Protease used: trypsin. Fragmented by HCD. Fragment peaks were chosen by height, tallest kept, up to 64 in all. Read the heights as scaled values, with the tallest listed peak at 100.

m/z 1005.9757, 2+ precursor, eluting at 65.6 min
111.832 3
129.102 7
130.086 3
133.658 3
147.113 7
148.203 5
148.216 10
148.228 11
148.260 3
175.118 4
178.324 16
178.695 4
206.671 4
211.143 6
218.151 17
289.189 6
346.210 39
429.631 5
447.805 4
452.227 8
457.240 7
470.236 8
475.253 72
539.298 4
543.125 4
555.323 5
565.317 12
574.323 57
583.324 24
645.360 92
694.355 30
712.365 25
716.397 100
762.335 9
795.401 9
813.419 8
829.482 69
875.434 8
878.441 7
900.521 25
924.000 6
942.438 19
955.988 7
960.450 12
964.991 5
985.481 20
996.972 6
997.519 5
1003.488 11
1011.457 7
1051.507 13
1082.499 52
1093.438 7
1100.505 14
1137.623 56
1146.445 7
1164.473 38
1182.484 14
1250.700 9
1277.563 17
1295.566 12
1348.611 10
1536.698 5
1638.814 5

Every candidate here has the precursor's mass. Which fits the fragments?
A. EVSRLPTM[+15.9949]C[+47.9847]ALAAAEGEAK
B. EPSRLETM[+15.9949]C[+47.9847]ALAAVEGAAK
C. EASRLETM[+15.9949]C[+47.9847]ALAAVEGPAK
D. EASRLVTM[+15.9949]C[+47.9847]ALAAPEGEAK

Choice B, EPSRLETM[+15.9949]C[+47.9847]ALAAVEGAAK.

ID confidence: very likely
Interpreted peaks:
129.102 → y1-H2O
130.086 → y1-NH3
147.113 → y1
218.151 → y2
289.189 → y3
346.210 → y4
452.227 → b4-H2O
457.240 → y5-H2O
470.236 → b4
475.253 → y5
565.317 → b5-H2O
574.323 → y6
583.324 → b5
645.360 → y7
694.355 → b6-H2O
712.365 → b6
716.397 → y8
795.401 → b7-H2O
813.419 → b7
829.482 → y9
900.521 → y10
942.438 → b8-H2O
960.450 → b8
996.972 → precursor-H2O^2+
1051.507 → y11
1093.438 → b9-H2O
1164.473 → b10-H2O
1182.484 → b10
1277.563 → b11-H2O
1295.566 → b11
1536.698 → b14